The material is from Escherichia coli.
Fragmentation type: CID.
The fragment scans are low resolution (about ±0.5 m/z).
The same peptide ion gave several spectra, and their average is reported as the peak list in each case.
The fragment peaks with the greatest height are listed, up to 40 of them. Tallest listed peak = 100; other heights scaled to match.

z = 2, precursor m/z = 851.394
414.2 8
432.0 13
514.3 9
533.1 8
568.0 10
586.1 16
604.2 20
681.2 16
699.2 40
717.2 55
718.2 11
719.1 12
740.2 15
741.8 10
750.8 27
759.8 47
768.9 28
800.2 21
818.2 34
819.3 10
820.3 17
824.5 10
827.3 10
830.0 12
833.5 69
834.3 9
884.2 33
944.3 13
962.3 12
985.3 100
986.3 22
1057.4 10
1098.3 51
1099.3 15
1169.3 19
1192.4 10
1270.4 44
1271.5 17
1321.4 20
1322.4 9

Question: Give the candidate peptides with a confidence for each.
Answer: GTSSVTALTGSTEESQF (prob. 99%)

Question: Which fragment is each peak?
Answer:
y6: 740.2
y7: 827.3
y8: 884.2
y9: 985.3
y10: 1098.3
y11: 1169.3
y12: 1270.4
b5: 432.0
b6: 533.1
b7: 604.2
b8: 717.2
b9: 818.2
b11: 962.3
b13: 1192.4
b14: 1321.4
b7-18: 586.1
b8-18: 699.2
b9-18: 800.2
b11-18: 944.3
b8 M+1: 718.2
b9 M+1: 819.3
y9 M+1: 986.3
y10 M+1: 1099.3
y12 M+1: 1271.5
b14 M+1: 1322.4

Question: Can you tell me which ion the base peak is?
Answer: The peak at m/z 985.3 is the ion y9, which here means the last 9 residues (TGSTEESQF), charge 1+.

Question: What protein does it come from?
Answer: Isocitrate lyase (aceA, P0A9G6), residues 418 to 434.

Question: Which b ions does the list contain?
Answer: b5, b6, b7, b8, b9, b11, b13 and b14.